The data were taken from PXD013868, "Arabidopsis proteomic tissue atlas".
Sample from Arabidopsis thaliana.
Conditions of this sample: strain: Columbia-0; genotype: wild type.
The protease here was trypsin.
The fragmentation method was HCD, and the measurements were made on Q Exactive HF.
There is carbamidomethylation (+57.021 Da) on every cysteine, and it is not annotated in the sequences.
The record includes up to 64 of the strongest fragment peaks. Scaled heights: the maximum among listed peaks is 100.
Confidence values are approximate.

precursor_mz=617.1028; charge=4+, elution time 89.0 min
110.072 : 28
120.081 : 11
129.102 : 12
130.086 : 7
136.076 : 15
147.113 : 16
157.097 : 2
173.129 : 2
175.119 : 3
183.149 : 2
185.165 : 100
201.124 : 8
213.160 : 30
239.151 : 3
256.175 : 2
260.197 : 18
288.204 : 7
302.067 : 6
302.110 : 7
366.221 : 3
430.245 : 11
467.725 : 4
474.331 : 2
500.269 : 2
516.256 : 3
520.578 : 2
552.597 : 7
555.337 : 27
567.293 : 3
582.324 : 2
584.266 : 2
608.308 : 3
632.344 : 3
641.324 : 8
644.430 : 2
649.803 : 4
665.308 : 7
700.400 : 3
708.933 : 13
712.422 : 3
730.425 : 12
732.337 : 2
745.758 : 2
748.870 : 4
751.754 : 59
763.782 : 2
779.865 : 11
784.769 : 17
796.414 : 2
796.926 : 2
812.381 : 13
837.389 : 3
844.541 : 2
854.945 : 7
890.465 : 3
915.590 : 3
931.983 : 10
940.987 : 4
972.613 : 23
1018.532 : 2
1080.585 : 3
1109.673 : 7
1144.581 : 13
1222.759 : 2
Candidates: {"LVVRPM(+15.99)YSSPPIHGASIVATILK": 0.99}
PTMs: oxidation on M6; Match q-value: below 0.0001; Neutral mass: 2464.382 Da; Order taken from the database: V3-M6, Y7-S9, V18-A19, T20-I21
Ions assigned:
- y1, 147.113
- y2, 260.197
- y4, 474.331
- y6, 644.430
- y8, 844.541
- y9, 915.590
- y10, 972.613
- y11, 1109.673
- y11^2, 555.337
- y12, 1222.759
- y14^2, 708.933
- y21^3, 751.754
- y22^3, 784.769
- b2, 213.160
- b6, 712.422
- b16^2, 854.945
- y1-H2O, 129.102
- y1-NH3, 130.086
- a2, 185.165
- internal SI-CO, 173.129
- internal SI, 201.124
- internal VR, 256.175
- internal VRPM(+15.99), 500.269
- immonium H, 110.072
- immonium Y, 136.076